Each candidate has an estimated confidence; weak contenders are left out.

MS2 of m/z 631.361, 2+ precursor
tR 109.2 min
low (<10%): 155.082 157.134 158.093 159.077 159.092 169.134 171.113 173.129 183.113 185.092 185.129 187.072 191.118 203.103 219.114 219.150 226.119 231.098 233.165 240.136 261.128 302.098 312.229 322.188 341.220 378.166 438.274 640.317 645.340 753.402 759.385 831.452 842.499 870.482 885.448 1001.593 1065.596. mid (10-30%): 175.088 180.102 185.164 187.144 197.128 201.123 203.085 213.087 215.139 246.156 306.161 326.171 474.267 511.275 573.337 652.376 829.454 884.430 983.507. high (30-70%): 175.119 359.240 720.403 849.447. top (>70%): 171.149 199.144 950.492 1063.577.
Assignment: VVITEFVDIAR
Reliability: 99%
Modifications: none | Share of listed intensity explained: 65% | Bond coverage: 9 of 10 | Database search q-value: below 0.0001 | From protein: Transcription antitermination protein NusB (nusB, Q5LSK4) | Organism: Ruegeria pomeroyi
Assignments: 950.492 [y8], 171.149 [a2], 199.144 [b2], 1063.577 [y9], 720.403 [y6], 849.447 [y7], 175.119 [y1], 359.240 [y3], 474.267 [y4], 215.139 [IT internal], 573.337 [y5], 197.128 [IT-18 internal], 187.144 [IT-28 internal], 213.087 [TE-18 internal], 246.156 [y2], 312.229 [b3], 231.098 [TE internal], 157.134 [IA-28 internal], 158.093 [y1-17], 185.129 [IA internal], 203.103 [TE-28 internal], 378.166 [TEF internal]
Likely also present: AMADDYGALVMLEHAGAR [z=3] - 203.085 [b2], 511.275 [y5], 640.317 [y6], 753.402 [y7], 983.507 [y9]

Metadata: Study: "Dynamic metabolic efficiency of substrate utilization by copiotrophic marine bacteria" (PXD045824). Organisms in this study: Alteromonas macleodii and Ruegeria pomeroyi DSS-3. The sample: strain: DSS-3; material: cells; medium: acetate. Protease for the digest: trypsin. Note that the instrument was Orbitrap Fusion.